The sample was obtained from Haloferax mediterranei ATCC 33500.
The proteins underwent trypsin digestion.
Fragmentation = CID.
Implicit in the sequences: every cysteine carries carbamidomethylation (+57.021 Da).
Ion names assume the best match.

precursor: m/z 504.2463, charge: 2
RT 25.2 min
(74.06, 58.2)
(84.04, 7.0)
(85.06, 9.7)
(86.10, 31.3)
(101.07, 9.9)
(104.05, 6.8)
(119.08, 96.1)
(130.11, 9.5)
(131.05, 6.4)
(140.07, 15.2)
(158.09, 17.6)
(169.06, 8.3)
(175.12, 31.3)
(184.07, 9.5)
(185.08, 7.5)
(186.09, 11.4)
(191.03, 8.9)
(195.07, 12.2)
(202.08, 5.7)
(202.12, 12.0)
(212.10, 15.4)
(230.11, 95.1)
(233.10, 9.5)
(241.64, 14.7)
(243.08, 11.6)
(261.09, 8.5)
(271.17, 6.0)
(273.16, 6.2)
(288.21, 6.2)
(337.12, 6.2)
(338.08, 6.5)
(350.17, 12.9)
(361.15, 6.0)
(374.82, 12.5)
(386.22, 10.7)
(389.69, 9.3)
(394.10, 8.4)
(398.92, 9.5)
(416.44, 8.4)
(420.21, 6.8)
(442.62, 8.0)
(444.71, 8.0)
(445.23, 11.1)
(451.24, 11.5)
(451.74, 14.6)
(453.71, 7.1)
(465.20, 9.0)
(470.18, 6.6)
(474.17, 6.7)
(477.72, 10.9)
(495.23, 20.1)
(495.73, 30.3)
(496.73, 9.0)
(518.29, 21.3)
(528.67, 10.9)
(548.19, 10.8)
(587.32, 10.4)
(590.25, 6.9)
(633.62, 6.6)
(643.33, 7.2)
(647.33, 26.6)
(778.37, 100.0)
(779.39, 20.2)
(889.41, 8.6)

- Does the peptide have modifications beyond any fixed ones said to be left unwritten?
  No modification to report.

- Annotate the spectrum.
  y1 +R = 175.12; y2 +L = 288.21; y4 +ET = 518.29; y5 +E = 647.33; y6 +M = 778.37; y6^2 = 389.69; b2 +TQ = 230.11; b3 +M = 361.15; y1-NH3 = 158.09; y7-NH3 = 889.41; b2-H2O = 212.10; a1 = 74.06; a2 = 202.12; prec-H2O^2 = 495.23; prec-NH3^2 = 495.73; imm(E-H2O) = 84.04; imm(L/I) = 86.10; imm(Q) = 101.07; imm(M) = 104.05

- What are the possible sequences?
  {"TQMEETLR": "98%"}

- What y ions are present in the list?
  y1, y2, y4, y5 and y6.

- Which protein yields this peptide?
  Serine protease (spi, I3R703), residues 116 to 123.